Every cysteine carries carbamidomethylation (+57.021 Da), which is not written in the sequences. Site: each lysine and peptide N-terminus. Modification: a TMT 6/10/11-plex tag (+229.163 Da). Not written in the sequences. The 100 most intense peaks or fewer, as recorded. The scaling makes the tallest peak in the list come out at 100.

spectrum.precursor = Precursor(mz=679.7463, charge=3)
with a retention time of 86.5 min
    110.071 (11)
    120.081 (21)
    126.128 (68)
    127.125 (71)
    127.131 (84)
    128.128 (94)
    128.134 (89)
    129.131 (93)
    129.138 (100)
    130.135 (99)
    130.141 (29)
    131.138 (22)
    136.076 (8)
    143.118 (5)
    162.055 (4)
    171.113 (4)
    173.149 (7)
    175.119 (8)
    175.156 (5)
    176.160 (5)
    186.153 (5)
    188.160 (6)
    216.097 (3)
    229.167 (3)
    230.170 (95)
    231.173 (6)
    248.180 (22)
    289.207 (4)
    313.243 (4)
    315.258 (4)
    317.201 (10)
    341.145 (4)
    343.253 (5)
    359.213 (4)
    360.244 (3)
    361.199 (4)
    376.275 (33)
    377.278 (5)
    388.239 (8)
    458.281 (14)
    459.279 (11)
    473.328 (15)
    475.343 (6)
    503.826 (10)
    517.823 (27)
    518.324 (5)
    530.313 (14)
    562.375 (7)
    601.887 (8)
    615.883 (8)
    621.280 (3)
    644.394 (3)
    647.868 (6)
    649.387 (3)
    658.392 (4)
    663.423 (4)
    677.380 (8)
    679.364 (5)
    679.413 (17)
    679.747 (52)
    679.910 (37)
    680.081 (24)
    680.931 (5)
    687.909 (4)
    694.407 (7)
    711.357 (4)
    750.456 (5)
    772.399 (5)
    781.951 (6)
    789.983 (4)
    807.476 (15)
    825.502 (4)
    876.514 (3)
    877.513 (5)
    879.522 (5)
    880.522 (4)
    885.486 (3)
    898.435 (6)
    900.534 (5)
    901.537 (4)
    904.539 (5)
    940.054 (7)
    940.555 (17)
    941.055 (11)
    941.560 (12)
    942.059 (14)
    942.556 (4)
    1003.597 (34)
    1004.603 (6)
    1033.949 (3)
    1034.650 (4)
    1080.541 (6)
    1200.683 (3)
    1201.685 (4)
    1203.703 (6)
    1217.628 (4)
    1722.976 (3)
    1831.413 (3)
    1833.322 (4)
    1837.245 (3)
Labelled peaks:
- 376.275: y1
- 475.343: y2
- 562.375: y3
- 663.423: y4
- 750.456: y5
- 807.476: y6
- 1003.597: y8
- 789.983: y11++
- 825.502: y12++
- 317.201: b1
- 388.239: b2
- 530.313: b4
- 677.380: b5
- 517.823: b6++
- 615.883: b8++
- 644.394: b9++
- 687.909: b10++
- 781.951: b12++
- 289.207: a1
- 360.244: a2
- 649.387: a5
- 679.747: prec+++
- 120.081: imm F
- 230.170: tag ion
- 126.128: tag reporter
- 127.125: tag reporter
- 127.131: tag reporter
- 128.128: tag reporter
- 128.134: tag reporter
- 129.131: tag reporter
- 129.138: tag reporter
- 130.135: tag reporter
- 130.141: tag reporter
- 131.138: tag reporter
- 231.173: tag ion iso1
- 377.278: y1 iso1
- 518.324: b6++ iso1
- 680.081: prec+++ iso1
- 1004.603: y8 iso1
First choice: SAAAFKPVGSTSVK, 99%
Mods: only the fixed ones
Molecular formula: C84[13C]12H160N19[15N]3O25
Calculated monoisotopic mass: 2036.2239 Da
Matched intensity: 73%
Cleavages seen: 12 of 13
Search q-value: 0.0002
Precursor neutral mass: 2036.217 Da
Residues whose order the peaks leave open: P7-V8

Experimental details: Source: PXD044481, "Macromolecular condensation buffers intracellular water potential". Organism: Mus musculus. Experimental condition: material: primary lung fibroblasts; tmt channels: control, hypoosmotic, hyperosmotic, low temperature, high temperature (duplicates) mixed in one run. Protease: trypsin. These are HCD spectra acquired on Q Exactive.